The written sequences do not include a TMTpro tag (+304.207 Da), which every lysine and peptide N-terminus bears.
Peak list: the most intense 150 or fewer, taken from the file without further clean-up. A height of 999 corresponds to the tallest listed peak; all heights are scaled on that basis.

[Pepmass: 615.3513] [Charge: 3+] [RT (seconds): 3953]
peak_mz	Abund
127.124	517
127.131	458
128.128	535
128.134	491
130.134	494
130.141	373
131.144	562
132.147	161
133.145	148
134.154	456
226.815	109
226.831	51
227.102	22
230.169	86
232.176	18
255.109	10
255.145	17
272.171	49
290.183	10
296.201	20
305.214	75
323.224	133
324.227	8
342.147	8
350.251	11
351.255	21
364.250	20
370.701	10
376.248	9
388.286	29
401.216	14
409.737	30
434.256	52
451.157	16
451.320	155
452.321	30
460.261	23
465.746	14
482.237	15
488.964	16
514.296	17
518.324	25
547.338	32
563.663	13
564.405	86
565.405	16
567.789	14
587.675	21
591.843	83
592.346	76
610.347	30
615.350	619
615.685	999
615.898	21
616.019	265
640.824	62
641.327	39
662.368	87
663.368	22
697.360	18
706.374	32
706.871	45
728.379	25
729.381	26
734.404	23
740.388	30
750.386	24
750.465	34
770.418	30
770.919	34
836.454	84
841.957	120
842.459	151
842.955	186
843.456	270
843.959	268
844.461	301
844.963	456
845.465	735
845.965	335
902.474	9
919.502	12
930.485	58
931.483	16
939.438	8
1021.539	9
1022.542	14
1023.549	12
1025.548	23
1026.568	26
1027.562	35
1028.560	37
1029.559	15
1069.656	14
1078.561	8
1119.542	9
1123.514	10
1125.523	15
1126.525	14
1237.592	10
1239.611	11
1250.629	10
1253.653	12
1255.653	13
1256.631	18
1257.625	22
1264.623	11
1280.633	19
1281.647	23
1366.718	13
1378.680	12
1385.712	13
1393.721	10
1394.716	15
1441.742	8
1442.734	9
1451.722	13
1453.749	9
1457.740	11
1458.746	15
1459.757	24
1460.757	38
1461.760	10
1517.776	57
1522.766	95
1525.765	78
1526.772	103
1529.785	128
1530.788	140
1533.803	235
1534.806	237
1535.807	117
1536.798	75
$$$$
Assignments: 451.32 = y1 +K; 564.41 = y2 +L; 750.47 = y4 +GE; 1026.57 = y6 +EF; 591.84 = y7++ +R; 434.26 = b1 +E; 547.34 = b2 +L; 662.37 = b3 +D; 409.74 = b4++ +R; 1280.63 = b8; 640.82 = b8++; 1393.72 = b9 +L; 697.36 = b9++; 401.22 = b4-NH3++; 930.49 = b5-NH3; 465.75 = b5-NH3++; 567.79 = b7-NH3++; 615.35 = precursor+++; 305.21 = whole tag; 127.12 = tag reporter; 127.13 = tag reporter; 128.13 = tag reporter; 128.13 = tag reporter; 130.13 = tag reporter; 130.14 = tag reporter; 131.14 = tag reporter; 132.15 = tag reporter; 133.15 = tag reporter; 134.15 = tag reporter; 452.32 = y1 isotope; 565.41 = y2 isotope; 592.35 = y7++ isotope; 615.69 = precursor+++ isotope; 616.02 = precursor+++ 2nd isotope; 641.33 = b8++ isotope; 663.37 = b3 isotope; 931.48 = b5-NH3 isotope; 1281.65 = b8 isotope; 1394.72 = b9 isotope
Best candidate: ELDREFGELK (90%)
PTMs: only the fixed ones
Chemical formula: C70[13C]14H136N16[15N]4O25
Theoretical neutral mass: 1843.0337 Da
Precursor error: -0.9 ppm
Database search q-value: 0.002
Neutral mass: 1843.032 Da
Order not fixed by the main ion series: E5-F6, G7-E8

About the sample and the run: Proteolysis: trypsin. Measurements were performed with Orbitrap Fusion Lumos as the instrument.